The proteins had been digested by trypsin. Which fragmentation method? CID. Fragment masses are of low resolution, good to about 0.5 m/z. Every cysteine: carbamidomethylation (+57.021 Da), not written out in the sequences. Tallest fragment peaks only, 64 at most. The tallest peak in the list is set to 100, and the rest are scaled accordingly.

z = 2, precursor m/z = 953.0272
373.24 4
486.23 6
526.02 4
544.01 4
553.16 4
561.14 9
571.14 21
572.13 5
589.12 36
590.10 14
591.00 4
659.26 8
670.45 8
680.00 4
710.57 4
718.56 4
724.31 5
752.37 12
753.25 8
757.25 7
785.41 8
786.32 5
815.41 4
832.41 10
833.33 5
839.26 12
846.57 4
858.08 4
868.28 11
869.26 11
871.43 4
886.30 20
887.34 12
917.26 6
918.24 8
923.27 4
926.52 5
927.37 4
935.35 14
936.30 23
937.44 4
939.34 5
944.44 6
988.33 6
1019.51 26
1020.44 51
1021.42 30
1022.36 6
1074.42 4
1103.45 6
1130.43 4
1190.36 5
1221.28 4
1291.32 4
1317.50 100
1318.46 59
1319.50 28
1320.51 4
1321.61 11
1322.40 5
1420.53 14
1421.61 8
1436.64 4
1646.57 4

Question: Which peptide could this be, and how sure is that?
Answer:
1. GLAVENSSQPHGLELIIK (prob. 0.99)

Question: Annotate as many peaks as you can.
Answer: y3 373.24, y4 486.23, b12++ 589.12, y13++ 718.56, y7 785.41, y7 isotope 786.32, y15++ 832.41, b9-H2O 868.28, b9 886.30, b9 isotope 887.34, y9 1019.51, b11-NH3 1103.45, y12 1321.61

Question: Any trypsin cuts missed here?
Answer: Zero missed sites.